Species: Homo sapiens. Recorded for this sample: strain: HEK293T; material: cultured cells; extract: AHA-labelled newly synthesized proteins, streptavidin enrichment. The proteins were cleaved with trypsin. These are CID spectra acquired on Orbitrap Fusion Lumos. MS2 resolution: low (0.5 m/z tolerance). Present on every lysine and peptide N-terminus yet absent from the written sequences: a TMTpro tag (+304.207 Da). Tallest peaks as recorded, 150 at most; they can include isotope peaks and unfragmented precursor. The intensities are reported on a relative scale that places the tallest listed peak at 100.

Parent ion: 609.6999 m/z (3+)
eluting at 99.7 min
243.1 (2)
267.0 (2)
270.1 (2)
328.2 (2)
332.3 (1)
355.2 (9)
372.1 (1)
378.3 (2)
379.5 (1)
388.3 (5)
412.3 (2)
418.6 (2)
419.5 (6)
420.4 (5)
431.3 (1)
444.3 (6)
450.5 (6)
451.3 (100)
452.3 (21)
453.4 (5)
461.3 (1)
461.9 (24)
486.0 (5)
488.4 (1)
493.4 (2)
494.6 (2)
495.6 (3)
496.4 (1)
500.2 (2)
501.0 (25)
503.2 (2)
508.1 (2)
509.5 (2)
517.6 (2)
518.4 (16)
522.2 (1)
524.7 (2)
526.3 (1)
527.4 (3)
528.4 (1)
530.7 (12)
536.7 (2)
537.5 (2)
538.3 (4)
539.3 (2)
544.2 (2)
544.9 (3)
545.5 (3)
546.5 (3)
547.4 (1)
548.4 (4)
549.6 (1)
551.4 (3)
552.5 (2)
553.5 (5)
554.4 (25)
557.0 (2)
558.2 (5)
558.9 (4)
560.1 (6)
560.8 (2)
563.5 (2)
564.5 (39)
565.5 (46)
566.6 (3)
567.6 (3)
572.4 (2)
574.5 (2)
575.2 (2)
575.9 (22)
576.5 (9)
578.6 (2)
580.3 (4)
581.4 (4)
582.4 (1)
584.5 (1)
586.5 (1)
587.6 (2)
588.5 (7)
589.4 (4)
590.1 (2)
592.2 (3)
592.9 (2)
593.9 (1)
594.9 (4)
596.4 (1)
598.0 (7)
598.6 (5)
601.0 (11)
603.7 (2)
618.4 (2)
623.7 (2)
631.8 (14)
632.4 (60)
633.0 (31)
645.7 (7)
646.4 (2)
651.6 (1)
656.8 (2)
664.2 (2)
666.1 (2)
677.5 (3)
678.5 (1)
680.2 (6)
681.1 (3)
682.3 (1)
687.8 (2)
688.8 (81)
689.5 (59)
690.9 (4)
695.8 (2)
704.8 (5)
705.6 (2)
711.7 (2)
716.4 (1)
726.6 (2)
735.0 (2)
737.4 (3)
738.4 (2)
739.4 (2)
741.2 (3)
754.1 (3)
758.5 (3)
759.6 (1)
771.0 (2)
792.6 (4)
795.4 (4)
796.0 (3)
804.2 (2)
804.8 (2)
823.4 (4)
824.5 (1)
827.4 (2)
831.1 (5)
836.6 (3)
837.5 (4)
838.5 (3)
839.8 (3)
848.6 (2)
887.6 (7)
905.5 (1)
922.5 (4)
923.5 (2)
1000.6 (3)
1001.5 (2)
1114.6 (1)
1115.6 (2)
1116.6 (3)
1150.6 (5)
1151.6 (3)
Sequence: FQDQVLDLLK 0.99
Modified residues: only the fixed ones
Elemental formula: C72[13C]14H141N15[15N]4O23
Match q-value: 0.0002
Protein match: Fanconi anemia group I protein (FANCI, Q9NVI1)
Protein positions: 322-331
Species: Homo sapiens
Precursor neutral mass: 1826.078 Da
Residues whose order the peaks leave open: F1-Q2, D3-Q4
Assignments: 451.3 y1, 461.9 b5^2, 518.4 b6^2, 564.5 y2, 575.9 b7^2, 580.3 b2, 632.4 b8^2, 688.8 b9^2 or y9^2, 792.6 y4, 823.4 b4, 824.5 b4 M+1, 922.5 b5, 923.5 b5 M+1, 1150.6 b7, 1151.6 b7 M+1